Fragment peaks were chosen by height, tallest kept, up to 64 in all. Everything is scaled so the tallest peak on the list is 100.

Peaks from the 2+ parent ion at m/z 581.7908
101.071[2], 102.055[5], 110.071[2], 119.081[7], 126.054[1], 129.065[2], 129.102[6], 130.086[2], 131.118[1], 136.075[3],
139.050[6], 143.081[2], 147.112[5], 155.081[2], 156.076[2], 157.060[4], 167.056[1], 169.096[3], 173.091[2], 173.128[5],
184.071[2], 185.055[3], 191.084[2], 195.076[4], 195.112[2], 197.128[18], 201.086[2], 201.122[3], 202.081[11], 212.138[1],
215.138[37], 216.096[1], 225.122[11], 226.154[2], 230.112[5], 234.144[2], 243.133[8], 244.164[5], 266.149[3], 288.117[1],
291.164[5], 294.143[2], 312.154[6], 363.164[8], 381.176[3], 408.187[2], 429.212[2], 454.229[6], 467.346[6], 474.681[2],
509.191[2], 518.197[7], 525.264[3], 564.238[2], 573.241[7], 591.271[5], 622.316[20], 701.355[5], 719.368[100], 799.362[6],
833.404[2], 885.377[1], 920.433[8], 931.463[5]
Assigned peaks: 102.055 [a1] | 129.102 [y1-H2O] | 130.086 [y1-NH3] | 136.075 [imm. Y] | 147.112 [y1] | 169.096 [int. PA] | 173.128 [int. LS-CO] | 184.071 [int. SN-H2O] | 195.112 [int. PP] | 201.122 [int. LS] | 202.081 [int. SN] | 215.138 [a2] | 225.122 [b2-H2O] | 234.144 [y2] | 243.133 [b2] | 266.149 [int. PPA] | 291.164 [y3] | 312.154 [b3-H2O] | 429.212 [int. PPAY] | 454.229 [y4] | 525.264 [y5] | 622.316 [y6] | 701.355 [y7-H2O] | 719.368 [y7] | 833.404 [y8] | 920.433 [y9]
Plausible peptides:
- ELSNPPAYGSK (99%)
Chemical formula: C51H79N13O18 | Calculated monoisotopic mass: 1161.5666 Da | Matched intensity: 66% | Protein match: Aspartate aminotransferase (DASC09_009110, A0AAV5QG58) | Observed mass: 1161.567 Da | Cleavage: one end was not made by the enzyme

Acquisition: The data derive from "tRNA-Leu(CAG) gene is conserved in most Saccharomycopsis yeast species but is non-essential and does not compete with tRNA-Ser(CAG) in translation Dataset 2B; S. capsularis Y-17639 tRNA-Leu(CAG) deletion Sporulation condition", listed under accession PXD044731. Source organism: Saccharomycopsis capsularis. Conditions of this sample: strain: NRRL Y-17639; genotype: tRNA-Leu(CAG) deletion; material: cells; treatment: sporulation condition; medium: YM agar; time: 24 days at 25 °C. Digestion enzyme: trypsin. Instrument: Q Exactive. Fragment m/z values are singly charged equivalents where a charge could be assigned, and as recorded otherwise.